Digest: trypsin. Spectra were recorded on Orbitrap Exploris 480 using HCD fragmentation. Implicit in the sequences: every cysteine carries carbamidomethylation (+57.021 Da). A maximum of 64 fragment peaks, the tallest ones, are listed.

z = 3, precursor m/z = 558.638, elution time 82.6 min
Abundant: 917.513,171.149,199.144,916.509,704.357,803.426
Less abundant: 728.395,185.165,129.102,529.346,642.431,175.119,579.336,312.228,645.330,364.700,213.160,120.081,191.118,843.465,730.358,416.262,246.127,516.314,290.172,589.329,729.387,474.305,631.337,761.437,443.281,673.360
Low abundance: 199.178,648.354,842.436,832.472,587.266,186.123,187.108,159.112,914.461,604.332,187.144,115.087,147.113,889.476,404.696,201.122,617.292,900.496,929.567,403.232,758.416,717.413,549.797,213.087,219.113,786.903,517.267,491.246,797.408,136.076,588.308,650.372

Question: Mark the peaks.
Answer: 175.119 y1 | 403.232 y3 | 516.314 y4 | 631.337 y5 | 728.395 y6 | 364.700 y6++ | 842.436 y7 | 219.113 b2 | 648.354 b6 | 761.437 b7 | 832.472 b8 | 191.118 a2 | 120.081 imm F

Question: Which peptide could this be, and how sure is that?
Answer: AFGKPFIANPDLVER
Estimated confidence: near certain, 99%

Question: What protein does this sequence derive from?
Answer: Glycerol trinitrate reductase (RL3432, Q1MDQ7, Rhizobium johnstonii), residues 327 to 341; the same sequence is also encoded elsewhere (other genes: 16).